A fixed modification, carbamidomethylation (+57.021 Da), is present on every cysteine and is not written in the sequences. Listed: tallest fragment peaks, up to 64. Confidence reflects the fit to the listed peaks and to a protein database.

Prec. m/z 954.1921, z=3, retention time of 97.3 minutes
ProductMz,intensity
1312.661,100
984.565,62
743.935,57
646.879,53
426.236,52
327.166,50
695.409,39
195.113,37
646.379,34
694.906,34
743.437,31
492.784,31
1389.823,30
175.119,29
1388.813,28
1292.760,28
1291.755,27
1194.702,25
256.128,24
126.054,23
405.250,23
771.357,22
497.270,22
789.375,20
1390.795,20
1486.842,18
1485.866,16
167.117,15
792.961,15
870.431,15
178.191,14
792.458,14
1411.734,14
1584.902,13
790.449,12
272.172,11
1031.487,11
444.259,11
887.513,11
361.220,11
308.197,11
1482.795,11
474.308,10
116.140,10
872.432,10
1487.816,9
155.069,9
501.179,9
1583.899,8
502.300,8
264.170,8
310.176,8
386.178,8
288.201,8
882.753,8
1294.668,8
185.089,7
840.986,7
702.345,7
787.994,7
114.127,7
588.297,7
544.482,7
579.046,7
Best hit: (me2+4)-VNQSENSVPPPPPPPPPLPPPPPNPIR
Match confidence: low, 40%
Fragment assignments:
175.119	y1
288.201	y2
790.449	y7
887.513	y8
444.259	y8(2+)
984.565	y9
492.784	y9(2+)
1194.702	y11
1291.755	y12
646.379	y12(2+)
1388.813	y13
694.906	y13(2+)
1485.866	y14
743.437	y14(2+)
872.432	b8-H2O
308.197	int(PPL)
405.250	int(PPPL)
502.300	int(PPPPL)
646.879	y12(2+) isotope
695.409	y13(2+) isotope
1292.760	y12 isotope
1389.823	y13 isotope

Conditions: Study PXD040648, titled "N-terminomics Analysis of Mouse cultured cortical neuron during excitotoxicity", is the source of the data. The biological source of the sample is Mus musculus. The sample: strain: C57BL/6; material: primary cortical neurons (embryonic, 7 days in vitro); medium: neurobasal medium with B27; extract: N-terminal peptide enrichment (TAILS); fraction: fraction 1. The enzyme used for digestion was trypsin. Data were collected with HCD fragmentation on LTQ Orbitrap.